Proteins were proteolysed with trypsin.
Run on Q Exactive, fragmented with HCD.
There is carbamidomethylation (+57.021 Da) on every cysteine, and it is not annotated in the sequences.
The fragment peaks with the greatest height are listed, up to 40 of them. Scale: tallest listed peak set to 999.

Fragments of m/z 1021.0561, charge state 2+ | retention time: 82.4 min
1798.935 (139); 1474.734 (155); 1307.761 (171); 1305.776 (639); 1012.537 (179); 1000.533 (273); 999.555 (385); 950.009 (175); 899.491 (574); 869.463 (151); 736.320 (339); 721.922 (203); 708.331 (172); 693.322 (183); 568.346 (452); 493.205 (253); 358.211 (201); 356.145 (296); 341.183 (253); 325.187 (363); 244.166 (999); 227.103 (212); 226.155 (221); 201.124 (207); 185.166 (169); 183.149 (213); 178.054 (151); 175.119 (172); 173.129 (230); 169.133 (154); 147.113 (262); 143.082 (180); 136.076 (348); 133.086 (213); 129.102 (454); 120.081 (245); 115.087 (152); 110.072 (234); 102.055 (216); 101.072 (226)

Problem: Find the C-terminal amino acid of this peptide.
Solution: K (lysine).

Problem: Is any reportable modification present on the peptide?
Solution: Yes, carbamylation on the N-terminus.

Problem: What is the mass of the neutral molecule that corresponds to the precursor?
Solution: 2040.098 Da, the result of (m/z minus 1.00728) times 2.

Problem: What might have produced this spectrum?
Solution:
1. [Carbamyl]-VTPEEHPILLTEAPLNPK | good

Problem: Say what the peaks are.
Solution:
| m/z | ion |
|---|---|
| 147.113 | y1 |
| 244.166 | y2 |
| 358.211 | y3 |
| 568.346 | y5 |
| 869.463 | y8 |
| 1305.776 | y12 |
| 721.922 | y13(2+) |
| 899.491 | y16(2+) |
| 950.009 | y17(2+) |
| 143.082 | b1 |
| 341.183 | b3 |
| 736.320 | b6 |
| 129.102 | y1-H2O |
| 226.155 | y2-H2O |
| 115.087 | a1 |
| 708.331 | a6 |
| 1012.537 | prec-NH3(2+) |
| 227.103 | internal PE |
| 325.187 | internal PLN |
| 356.145 | internal PEE |
| 493.205 | internal PEEH |
| 102.055 | E immonium |
| 110.072 | H immonium |